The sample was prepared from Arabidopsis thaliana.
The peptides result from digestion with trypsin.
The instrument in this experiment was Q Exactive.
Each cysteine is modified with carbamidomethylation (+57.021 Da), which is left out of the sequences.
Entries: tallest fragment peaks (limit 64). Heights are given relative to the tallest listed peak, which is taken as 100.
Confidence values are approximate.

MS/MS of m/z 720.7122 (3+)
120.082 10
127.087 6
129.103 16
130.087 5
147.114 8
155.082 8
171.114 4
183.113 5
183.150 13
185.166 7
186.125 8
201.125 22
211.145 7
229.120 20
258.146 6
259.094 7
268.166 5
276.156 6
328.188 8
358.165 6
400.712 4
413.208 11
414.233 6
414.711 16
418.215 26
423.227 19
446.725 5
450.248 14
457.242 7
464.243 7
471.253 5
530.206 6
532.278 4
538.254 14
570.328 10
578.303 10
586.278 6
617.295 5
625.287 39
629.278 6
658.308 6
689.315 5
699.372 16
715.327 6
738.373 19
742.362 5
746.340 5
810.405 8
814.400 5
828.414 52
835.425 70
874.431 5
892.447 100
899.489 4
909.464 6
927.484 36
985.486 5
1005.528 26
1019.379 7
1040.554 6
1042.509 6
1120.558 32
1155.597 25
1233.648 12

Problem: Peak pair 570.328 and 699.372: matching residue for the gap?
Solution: Gap: 129.044 | Match: glutamate (E) | Residue mass: 129.043

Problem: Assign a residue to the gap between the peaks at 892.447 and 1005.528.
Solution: The gap equals 113.081 and corresponds to leucine or isoleucine (L/I), which has a residue mass of 113.084.

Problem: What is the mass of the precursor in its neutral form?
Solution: 2159.115 Da [(m/z − 1.00728) × 3].

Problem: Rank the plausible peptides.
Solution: LGKN[Deamidated]GVEEVLDLGPLSDFEK (prob. 98%)

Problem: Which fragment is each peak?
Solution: 120.082 is F immonium | 127.087 is GP-CO internal | 129.103 is y1-H2O | 130.087 is y1-NH3 | 147.114 is y1 | 155.082 is GP internal | 171.114 is b2 | 183.113 is LS-H2O internal | 183.150 is PL-CO internal | 186.125 is GK internal | 201.125 is LS internal | 211.145 is PL internal | 229.120 is VE internal | 258.146 is y2-H2O | 259.094 is EE internal | 268.166 is LGP internal | 276.156 is y2 | 328.188 is VLD internal | 358.165 is VEE internal | 413.208 is PLSD internal | 414.233 is b4 | 414.711 is b8^2 | 418.215 is y7^2 | 423.227 is y3 | 446.725 is y8^2 | 464.243 is b9^2 | 538.254 is y4 | 570.328 is b6 | 578.303 is b11^2 | 625.287 is y5 | 689.315 is PLSDFE internal | 699.372 is b7 | 738.373 is y6 | 810.405 is b8-H2O | 828.414 is b8 | 835.425 is y7 | 874.431 is y8-H2O | 892.447 is y8 | 899.489 is a9 | 909.464 is b9-H2O | 927.484 is b9 | 1005.528 is y9 | 1120.558 is y10 | 1155.597 is b11 | 1233.648 is y11

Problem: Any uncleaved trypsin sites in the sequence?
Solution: Yes: after K3 (1 in all).